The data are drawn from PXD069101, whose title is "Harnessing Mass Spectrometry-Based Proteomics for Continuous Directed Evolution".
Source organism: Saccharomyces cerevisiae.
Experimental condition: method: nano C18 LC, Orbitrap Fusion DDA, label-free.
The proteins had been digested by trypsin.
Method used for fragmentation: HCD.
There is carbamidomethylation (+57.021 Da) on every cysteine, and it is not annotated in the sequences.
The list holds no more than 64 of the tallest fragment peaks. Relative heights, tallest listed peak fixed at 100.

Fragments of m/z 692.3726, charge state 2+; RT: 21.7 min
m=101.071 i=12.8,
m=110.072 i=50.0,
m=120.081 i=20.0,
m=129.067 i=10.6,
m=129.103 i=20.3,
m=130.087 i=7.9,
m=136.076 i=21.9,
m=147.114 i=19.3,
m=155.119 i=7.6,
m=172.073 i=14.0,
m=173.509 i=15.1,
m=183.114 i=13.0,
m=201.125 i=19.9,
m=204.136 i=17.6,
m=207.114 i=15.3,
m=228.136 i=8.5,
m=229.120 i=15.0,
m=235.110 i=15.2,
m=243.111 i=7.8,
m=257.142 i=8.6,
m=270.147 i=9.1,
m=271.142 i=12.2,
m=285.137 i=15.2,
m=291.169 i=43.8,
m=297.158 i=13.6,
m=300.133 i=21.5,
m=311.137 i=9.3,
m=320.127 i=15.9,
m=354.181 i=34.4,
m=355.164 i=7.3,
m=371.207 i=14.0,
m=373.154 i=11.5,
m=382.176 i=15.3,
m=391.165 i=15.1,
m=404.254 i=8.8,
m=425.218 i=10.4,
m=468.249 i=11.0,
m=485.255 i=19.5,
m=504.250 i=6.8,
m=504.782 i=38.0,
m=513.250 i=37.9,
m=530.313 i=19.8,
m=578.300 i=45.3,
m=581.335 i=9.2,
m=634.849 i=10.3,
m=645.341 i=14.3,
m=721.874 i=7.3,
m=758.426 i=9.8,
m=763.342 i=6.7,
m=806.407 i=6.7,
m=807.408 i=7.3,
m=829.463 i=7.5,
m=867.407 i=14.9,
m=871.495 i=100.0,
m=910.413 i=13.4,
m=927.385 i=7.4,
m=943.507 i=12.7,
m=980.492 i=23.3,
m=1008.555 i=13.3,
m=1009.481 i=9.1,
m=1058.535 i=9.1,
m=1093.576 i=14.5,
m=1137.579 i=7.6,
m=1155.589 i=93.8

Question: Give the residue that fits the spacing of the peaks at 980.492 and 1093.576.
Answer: A residue mass of 113.084, that of leucine or isoleucine (L/I), matches the observed gap of 113.084.

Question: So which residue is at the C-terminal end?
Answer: K, that is, lysine.

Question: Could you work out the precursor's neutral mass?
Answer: That works out to 1382.731 Da: (m/z − 1.00728) × 2.

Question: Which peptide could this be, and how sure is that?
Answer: DLFHPEQLISGK
Confidence: secure, 99%

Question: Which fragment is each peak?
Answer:
- 147.114: y1
- 204.136: y2
- 291.169: y3
- 404.254: y4
- 871.495: y8
- 1008.555: y9
- 504.782: y9^2+
- 229.120: b2
- 513.250: b4
- 867.407: b7
- 980.492: b8
- 1093.576: b9
- 129.103: y1-18
- 130.087: y1-17
- 201.125: a2
- 485.255: a4
- 257.142: int(FH-28)
- 285.137: int(FH)
- 355.164: int(PEQ)
- 468.249: int(PEQL)
- 581.335: int(PEQLI)
- 101.071: immonium Q
- 110.072: immonium H
- 120.081: immonium F